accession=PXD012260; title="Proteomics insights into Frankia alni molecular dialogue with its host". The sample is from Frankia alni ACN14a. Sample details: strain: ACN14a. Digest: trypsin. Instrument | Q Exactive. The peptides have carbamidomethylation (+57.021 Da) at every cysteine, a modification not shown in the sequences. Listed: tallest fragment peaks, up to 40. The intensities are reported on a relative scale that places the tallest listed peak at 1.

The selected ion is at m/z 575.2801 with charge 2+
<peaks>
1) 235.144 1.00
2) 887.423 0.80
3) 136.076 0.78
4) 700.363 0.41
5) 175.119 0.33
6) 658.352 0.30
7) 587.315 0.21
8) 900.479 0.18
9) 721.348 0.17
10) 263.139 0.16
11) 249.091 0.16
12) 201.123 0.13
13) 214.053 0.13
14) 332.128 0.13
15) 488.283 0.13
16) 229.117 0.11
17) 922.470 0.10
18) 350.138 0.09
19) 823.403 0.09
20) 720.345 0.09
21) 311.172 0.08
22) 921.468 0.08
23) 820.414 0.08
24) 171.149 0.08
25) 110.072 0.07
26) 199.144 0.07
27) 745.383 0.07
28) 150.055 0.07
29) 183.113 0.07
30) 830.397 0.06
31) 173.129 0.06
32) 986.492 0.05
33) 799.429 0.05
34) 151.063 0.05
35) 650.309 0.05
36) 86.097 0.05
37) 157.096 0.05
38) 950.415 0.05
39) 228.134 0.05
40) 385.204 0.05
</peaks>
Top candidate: YVGGDAPSLDR
Confidence: confident
Next best: none
PTMs: none; Precursor error: -0.5 ppm; Explained intensity: 62%; Bonds covered: 6 of 10; Protein: Transcription-repair-coupling factor (mfd, Q0RCG4); Location: 626-636; Species: Frankia alni
Ion assignments: y1 (175.12), y5 (587.32), y6 (658.35), y8 (830.40), y9 (887.42), y10 (986.49), b2 (263.14), a2 (235.14), VG internal (157.10), SL-CO internal (173.13), SL-H2O internal (183.11), SL internal (201.12), LD internal (229.12), Imm-L/I (86.10), Imm-Y (136.08)